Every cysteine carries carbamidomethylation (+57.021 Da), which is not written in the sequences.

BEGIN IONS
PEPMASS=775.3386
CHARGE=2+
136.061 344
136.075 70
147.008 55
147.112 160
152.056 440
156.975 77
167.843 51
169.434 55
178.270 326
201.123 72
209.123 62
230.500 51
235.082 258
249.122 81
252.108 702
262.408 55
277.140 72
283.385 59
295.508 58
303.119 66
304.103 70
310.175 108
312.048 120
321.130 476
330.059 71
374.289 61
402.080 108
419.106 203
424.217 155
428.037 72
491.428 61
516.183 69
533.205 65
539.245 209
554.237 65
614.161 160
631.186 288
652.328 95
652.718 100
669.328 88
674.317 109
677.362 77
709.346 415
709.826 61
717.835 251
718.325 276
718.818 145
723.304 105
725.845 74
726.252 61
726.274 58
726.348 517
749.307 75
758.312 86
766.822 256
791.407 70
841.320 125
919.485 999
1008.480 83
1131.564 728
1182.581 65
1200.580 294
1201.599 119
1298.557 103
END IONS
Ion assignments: 136.08 imm. Y, 147.11 y1, 235.08 b2-NH3, 252.11 b2, 310.18 y2, 321.13 b3-H3PO4, 402.08 b3-NH3, 419.11 b3, 424.22 y3, 533.21 b5-H3PO4, 539.25 y4, 614.16 b5-NH3, 631.19 b5, 652.33 y5, 669.33 y12-H3PO4 2+, 709.35 y6, 726.35 precursor-H3PO4 2+, 766.82 precursor-NH3 2+, 841.32 b7, 919.49 y8, 1131.56 y10, 1200.58 y11-H3PO4, 1201.60 y11-H3PO4 M+1, 1298.56 y11
Peptide: NHS[+79.9663]PDPIGIDNYK (0.99)
Mods: phosphorylation on S3; Theoretical neutral mass: 1548.6610 Da; Measured neutral mass: 1548.663 Da

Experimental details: The study's record names Saccharomyces cerevisiae and Homo sapiens. The study asks how TORC1 controls dormant ribosomes held by the preservation factor Stm1 under rapamycin or nitrogen starvation, and whether TORC1 phosphorylates Stm1 on re-feeding; the mammalian ortholog SERBP1 is also studied. Experimental condition: extract: phosphopeptides (Fe(III)-IMAC enrichment). MS used: Orbitrap Fusion Lumos.